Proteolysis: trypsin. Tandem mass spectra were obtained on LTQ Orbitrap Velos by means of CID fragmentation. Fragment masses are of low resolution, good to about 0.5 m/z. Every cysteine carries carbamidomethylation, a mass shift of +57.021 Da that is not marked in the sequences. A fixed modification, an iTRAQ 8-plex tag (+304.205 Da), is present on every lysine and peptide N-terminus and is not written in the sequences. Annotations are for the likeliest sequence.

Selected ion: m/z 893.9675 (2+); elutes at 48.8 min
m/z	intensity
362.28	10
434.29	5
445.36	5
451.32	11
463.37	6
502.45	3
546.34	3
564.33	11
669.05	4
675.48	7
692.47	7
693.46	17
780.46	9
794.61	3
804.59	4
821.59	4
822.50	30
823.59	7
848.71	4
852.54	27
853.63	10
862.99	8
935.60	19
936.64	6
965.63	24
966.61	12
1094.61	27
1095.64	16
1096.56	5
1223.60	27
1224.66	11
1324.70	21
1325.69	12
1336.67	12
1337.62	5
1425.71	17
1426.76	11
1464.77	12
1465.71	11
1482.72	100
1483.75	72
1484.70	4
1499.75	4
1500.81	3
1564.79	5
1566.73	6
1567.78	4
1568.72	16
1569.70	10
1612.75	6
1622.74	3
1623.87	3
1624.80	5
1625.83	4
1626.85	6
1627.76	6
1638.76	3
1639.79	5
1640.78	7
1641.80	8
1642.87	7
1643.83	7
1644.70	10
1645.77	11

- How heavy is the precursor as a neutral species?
  Applying (m/z − 1.00728) × 2 yields 1785.920 Da.

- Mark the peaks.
  451.32,y3
692.47,y5
852.54,y6
965.63,y7
1094.61,y8
1324.70,y10
1425.71,y11
362.28,b1
463.37,b2
693.46,b4
822.50,b5
935.60,b6
1336.67,b9
1499.75,b10
1612.75,b11
434.29,y3-NH3
445.36,b2-H2O
804.59,b5-H2O
1482.72,b10-NH3
794.61,a5
564.33,b3 or y4
1223.60,b8 or y9
823.59,b5 13C
853.63,y6 13C
936.64,b6 13C
966.61,y7 13C
1325.69,y10 13C
1337.62,b9 13C
1426.76,y11 13C
1483.75,b10-NH3 13C
1500.81,b10 13C

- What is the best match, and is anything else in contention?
  GTTEEICQIYLR
Conf.: high, 99%

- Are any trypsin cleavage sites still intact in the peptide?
  Count: 0.